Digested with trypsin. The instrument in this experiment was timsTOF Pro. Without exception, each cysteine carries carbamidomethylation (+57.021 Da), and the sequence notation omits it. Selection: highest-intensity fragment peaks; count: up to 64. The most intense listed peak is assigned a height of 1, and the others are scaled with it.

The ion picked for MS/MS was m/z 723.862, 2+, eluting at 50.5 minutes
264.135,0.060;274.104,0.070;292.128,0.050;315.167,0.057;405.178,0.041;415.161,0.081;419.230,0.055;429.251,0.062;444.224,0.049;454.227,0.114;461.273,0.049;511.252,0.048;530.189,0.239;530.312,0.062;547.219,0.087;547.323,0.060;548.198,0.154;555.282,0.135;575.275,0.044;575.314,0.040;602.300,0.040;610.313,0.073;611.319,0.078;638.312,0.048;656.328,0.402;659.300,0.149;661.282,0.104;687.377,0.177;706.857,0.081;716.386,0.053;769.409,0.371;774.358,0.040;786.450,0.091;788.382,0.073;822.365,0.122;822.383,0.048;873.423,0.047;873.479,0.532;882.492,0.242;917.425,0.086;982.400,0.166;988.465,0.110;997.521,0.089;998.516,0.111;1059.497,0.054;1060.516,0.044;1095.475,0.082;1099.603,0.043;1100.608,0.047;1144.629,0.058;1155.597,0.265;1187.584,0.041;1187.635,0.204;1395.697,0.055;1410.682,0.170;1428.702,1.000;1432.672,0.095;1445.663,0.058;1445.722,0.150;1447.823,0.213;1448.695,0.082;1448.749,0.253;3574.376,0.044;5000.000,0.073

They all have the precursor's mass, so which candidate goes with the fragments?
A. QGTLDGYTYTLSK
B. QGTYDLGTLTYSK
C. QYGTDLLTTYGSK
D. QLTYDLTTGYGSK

Result: C, QYGTDLLTTYGSK. The number of matched b and y ions is 0 for A, 3 for B, 8 for C and 2 for D.

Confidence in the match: 99%
Ions assigned: 264.135 -> a2, 274.104 -> internal GTD, 292.128 -> b2, 454.227 -> y4, 547.219 -> b5-H2O, 548.198 -> b5-NH3, 555.282 -> y5, 638.312 -> y6-H2O, 656.328 -> y6, 661.282 -> b6-NH3, 769.409 -> y7, 774.358 -> b7-NH3, 882.492 -> y8, 997.521 -> y9, 998.516 -> y9 iso1, 1155.597 -> y11